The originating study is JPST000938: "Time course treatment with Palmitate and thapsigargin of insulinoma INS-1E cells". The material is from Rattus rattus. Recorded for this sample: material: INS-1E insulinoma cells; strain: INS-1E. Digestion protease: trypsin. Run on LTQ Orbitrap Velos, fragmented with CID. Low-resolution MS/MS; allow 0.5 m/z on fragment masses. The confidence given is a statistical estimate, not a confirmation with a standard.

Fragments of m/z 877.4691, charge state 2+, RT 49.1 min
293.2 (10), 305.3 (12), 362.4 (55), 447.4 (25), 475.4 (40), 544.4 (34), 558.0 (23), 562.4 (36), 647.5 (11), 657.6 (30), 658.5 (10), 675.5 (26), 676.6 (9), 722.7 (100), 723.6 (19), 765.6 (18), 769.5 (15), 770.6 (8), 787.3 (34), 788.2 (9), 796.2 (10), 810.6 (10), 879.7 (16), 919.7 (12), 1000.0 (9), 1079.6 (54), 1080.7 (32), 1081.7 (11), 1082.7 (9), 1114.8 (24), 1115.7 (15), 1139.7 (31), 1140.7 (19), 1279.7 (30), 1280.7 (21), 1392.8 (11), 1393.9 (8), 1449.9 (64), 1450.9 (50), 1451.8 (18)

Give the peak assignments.
y9+ 1079.6, y11+ +SI 1279.7, y12+ +L 1392.8, b1+ +(itraq8)-G 362.4, b2+ +L 475.4, b3+ +S 562.4, b4+ +I 675.5, b8+ 1114.8, b8++ 558.0, b11++ +TLD 722.7, b12++ +E 787.3, y2-H2O+ 293.2, b3-H2O+ 544.4, b4-H2O+ 657.6, a2+ 447.4, a4+ 647.5, b4-H2O+ isotope 658.5, b4+ isotope 676.6, y9+ isotope 1080.7, b8+ isotope 1115.7, y11+ isotope 1280.7, y12+ isotope 1393.9

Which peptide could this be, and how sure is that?
#1 (itraq8)-GLSIPRADTLDEY [99%]

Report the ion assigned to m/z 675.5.
Assignment for m/z 675.5: b4+, i.e. the first 4 residues (GLSI), charge 1+.